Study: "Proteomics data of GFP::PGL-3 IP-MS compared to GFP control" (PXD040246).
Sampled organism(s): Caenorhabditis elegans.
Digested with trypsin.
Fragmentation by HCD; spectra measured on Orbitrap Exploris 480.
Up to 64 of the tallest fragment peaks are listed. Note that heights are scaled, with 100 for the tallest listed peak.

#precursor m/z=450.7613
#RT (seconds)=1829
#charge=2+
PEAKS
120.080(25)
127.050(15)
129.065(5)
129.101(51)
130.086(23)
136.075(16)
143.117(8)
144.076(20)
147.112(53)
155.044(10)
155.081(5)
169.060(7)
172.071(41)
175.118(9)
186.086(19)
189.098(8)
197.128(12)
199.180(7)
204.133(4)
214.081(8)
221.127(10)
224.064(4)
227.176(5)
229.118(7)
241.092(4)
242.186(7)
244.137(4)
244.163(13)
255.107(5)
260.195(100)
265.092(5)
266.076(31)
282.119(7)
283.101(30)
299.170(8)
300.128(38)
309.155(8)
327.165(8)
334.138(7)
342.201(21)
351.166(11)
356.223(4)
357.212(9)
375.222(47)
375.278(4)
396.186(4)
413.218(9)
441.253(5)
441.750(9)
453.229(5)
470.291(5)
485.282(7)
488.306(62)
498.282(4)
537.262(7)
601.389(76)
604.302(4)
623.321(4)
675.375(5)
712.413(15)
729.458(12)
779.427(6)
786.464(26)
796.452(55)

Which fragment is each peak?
[(129.10, "y1-H2O"), (130.09, "y1-NH3"), (144.08, "a2"), (147.11, "y1"), (155.04, "b2-NH3"), (172.07, "b2"), (186.09, "GQ internal"), (199.18, "II-CO internal"), (227.18, "II internal"), (229.12, "ID internal"), (242.19, "y2-H2O"), (260.20, "y2"), (282.12, "b3-H2O"), (283.10, "b3-NH3"), (299.17, "GQI internal"), (300.13, "b3"), (342.20, "IID internal"), (356.22, "y6-H2O 2+"), (357.21, "y3-H2O"), (375.22, "y3"), (396.19, "b4-NH3"), (441.75, "precursor-H2O 2+"), (470.29, "y4-H2O"), (488.31, "y4"), (601.39, "y5"), (712.41, "y6-NH3"), (786.46, "y7")]

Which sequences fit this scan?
{"NGQIIDLK": "99%"}

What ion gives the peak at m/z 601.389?
The ion y5 gives the peak at m/z 601.389; it corresponds to the last 5 residues (IIDLK), charge 1+.

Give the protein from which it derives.
26S proteasome non-ATPase regulatory subunit 13 (rpn-9, Q22253), residues 131 to 138.